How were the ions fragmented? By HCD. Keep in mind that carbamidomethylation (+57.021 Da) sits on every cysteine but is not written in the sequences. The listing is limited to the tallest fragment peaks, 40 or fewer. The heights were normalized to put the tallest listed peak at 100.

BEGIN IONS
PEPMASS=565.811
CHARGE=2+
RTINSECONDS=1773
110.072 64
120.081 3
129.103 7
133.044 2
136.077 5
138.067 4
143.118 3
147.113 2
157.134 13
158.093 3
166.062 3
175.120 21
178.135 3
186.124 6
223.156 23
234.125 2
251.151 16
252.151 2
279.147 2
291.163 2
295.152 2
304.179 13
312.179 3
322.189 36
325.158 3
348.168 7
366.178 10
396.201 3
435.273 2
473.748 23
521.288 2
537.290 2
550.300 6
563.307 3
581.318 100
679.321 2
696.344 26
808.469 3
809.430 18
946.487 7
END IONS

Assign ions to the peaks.
175.120 -> y1 +R; 312.179 -> y2 +H; 581.318 -> y5 +PAT; 291.163 -> y5(2+); 696.344 -> y6 +D; 809.430 -> y7 +I; 946.487 -> y8 +H; 473.748 -> y8(2+); 322.189 -> b3 +AIH; 435.273 -> b4 +I; 550.300 -> b5 +D; 158.093 -> y1-17; 295.152 -> y2-17; 396.201 -> y3-17; 563.307 -> y5-18; 679.321 -> y6-17; 521.288 -> y9-18(2+); 304.179 -> b3-18; 157.134 -> a2; 223.156 -> internal-IH-28; 251.151 -> internal-IH; 366.178 -> internal-HID; 110.072 -> imm. H

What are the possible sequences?
- AIHIDPATHR | probable